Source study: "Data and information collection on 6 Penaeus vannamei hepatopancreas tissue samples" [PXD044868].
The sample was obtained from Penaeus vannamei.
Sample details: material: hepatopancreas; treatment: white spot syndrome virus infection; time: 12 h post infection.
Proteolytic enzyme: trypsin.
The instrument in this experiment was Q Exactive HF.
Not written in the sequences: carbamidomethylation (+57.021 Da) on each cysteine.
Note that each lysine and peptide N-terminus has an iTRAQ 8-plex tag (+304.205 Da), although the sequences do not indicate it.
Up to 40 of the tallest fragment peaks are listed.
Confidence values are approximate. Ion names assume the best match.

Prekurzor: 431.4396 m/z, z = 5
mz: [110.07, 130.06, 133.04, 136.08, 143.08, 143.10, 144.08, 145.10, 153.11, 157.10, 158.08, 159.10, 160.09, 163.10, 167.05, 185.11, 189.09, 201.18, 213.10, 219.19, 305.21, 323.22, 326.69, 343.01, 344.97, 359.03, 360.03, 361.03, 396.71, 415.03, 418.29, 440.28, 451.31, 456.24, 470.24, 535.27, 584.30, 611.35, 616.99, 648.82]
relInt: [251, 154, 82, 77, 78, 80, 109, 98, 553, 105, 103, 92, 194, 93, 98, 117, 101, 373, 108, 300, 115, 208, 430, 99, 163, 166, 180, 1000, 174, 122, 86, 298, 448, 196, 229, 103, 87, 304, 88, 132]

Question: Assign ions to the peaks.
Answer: 451.31: y1; 396.71: b4²⁺; 470.24: b5²⁺; 584.30: b7²⁺; 648.82: b8²⁺; 535.27: b11³⁺; 110.07: immonium H; 305.21: whole tag

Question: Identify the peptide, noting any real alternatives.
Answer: RDESFVEELHGVK
Est. probability: 0.99

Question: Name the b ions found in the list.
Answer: b4, b5, b7, b8 and b11.

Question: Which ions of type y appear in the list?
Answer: y1.

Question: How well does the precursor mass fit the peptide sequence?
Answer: The calculated m/z equals 431.4420; accordingly, the error equals -5.6 ppm.